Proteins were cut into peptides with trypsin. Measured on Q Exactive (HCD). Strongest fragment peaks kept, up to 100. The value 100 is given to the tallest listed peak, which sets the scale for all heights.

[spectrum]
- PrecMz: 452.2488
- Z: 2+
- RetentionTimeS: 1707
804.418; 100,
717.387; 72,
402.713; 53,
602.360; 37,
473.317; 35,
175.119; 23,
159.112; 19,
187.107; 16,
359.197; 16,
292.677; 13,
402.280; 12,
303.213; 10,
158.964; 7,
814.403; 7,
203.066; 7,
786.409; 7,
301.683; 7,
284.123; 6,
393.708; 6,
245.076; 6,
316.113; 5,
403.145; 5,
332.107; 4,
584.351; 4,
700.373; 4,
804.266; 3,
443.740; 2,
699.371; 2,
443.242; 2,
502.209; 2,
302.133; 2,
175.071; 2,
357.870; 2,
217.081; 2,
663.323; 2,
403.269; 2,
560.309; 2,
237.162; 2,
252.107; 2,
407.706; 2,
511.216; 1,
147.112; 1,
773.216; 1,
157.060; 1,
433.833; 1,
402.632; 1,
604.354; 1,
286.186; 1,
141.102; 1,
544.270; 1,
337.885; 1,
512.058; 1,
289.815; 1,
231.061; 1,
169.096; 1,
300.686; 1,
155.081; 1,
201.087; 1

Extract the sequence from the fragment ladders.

Precursor m/z = 452.2488, charge = 2+, neutral mass = 902.483 Da.

With water plus a proton (19.018) as the starting point, the y ladder from the C-terminus reads:
y1 175.119: +156.101 = R
y2 303.213: +128.094 = K
y3 402.280: +99.067 = V
y4 473.317: +71.037 = A
y5 602.360: +129.043 = E
y6 717.387: +115.027 = D
y7 804.418: +87.031 = S
Spacing between the final y ion and MH+: 99.07 = V

b ladder, read from the N-terminal end, beginning with a proton (1.007):
b2 187.107: +186.100 = a gap that may be S + V (this step gives no order)
b3 302.133: +115.026 = D
b5 502.209: +200.076 = a gap that may be A + E, or C + P (this step gives no order)
The last b ion falls 383.27 short of MH+ minus water, which corresponds to a gap (residues unknown)

The spectrum is assigned to VSDEAVKR, calculated mass 902.482 Da.

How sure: 99%
Fragment matches: 804.418 -> y7, 717.387 -> y6, 402.713 -> y7^2+, 602.360 -> y5, 473.317 -> y4, 175.119 -> y1, 159.112 -> a2, 187.107 -> b2, 359.197 -> y6^2+, 292.677 -> y5-H2O^2+, 402.280 -> y3, 303.213 -> y2, 203.066 -> internal SD, 786.409 -> y7-H2O, 301.683 -> y5^2+, 284.123 -> b3-H2O, 393.708 -> y7-H2O^2+, 245.076 -> internal DE, 316.113 -> internal DEA, 403.145 -> internal SDEA, 332.107 -> internal SDE, 584.351 -> y5-H2O, 443.740 -> prec-H2O^2+ isotope, 699.371 -> y6-H2O, 443.242 -> prec-H2O^2+, 502.209 -> b5, 302.133 -> b3, 175.071 -> internal SD-CO, 217.081 -> internal DE-CO, 237.162 -> y4^2+, 286.186 -> y2-NH3, 169.096 -> b2-H2O, 201.087 -> internal EA